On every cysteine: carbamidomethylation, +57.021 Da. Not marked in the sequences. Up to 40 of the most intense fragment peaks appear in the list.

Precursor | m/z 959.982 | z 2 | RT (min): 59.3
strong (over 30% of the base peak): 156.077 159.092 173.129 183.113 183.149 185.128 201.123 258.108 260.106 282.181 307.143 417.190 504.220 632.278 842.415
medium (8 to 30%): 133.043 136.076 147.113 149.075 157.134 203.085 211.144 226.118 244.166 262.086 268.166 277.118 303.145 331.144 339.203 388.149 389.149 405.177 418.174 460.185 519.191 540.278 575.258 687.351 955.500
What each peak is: 156.077: y1 +H | 303.145: y2 +F | 417.190: y3 +N | 504.220: y4 +S | 575.258: y5 +A | 632.278: y6 +G | 842.415: y8 +PI | 955.500: y9 +L | 185.128: b2 +LA | 157.134: a2 | 268.166: internal PIG | 331.144: internal AMQ | 339.203: internal PIGA | 389.149: internal MQE | 405.177: internal QEF | 460.185: internal AMQE | 540.278: internal PIGASN
Leading candidate: LAMQEFMILPIGASNFH
P(correct): 99%
Modified residues: none | Elemental formula: C88H135N21O23S2 | Calculated mass: 1917.9481 Da | Explained intensity: 45% | Bonds covered: 9 of 16 | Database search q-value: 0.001 | Observed mass: 1917.949 Da | Peptide ends: one end was not made by the enzyme | Stretches of unproven order: L1-A2, M3-I8, P10-I11

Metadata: Recorded for this sample: organism: Vibrio anguillarum. Proteins were cut into peptides with trypsin. The instrument in this experiment was Q Exactive; ions were fragmented by HCD.